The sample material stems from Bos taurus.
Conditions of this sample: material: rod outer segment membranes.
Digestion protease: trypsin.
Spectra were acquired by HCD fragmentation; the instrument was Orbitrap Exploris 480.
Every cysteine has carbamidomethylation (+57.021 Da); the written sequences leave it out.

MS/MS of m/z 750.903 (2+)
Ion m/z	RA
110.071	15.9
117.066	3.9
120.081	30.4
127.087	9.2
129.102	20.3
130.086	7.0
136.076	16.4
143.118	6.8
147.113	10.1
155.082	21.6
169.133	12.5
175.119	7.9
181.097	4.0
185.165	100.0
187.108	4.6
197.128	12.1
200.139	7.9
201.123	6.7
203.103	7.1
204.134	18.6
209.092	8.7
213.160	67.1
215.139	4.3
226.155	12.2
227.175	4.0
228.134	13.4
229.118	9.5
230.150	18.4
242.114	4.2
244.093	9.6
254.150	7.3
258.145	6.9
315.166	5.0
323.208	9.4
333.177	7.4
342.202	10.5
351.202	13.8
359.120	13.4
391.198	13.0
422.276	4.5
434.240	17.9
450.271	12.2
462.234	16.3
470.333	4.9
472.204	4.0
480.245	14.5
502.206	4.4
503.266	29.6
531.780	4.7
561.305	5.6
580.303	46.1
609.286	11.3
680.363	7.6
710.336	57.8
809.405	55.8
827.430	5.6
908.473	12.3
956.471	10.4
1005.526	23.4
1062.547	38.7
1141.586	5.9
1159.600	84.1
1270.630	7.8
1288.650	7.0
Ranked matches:
- LVEPGPVVTEFEGK | near certain
Molecular formula: C69H109N15O22
Theoretical neutral mass: 1499.7872 Da
Matched intensity: 76%
Bond coverage: 12 of 13
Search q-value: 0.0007
Neutral mass: 1499.791 Da
Termini: one end was not made by the enzyme
Order not shown by the fragments: L1-V2
Fragment annotation: 120.08 -> F immonium, 127.09 -> int(PG-CO), 129.10 -> y1-H2O, 130.09 -> y1-NH3, 147.11 -> y1, 155.08 -> int(PG), 169.13 -> int(PV-CO), 185.17 -> a2, 187.11 -> y2-NH3, 197.13 -> int(PV), 201.12 -> int(VT), 204.13 -> y2, 213.16 -> b2, 229.12 -> int(VE), 254.15 -> int(GPV), 315.17 -> y3-H2O, 333.18 -> y3, 342.20 -> b3, 351.20 -> int(PGPV), 450.27 -> int(PGPVV), 462.23 -> y4-H2O, 480.25 -> y4, 503.27 -> y9^2+, 531.78 -> y10^2+, 580.30 -> y11^2+, 609.29 -> y5, 710.34 -> y6, 809.41 -> y7, 908.47 -> y8, 1005.53 -> y9, 1062.55 -> y10, 1141.59 -> y11-H2O, 1159.60 -> y11, 1270.63 -> y12-H2O, 1288.65 -> y12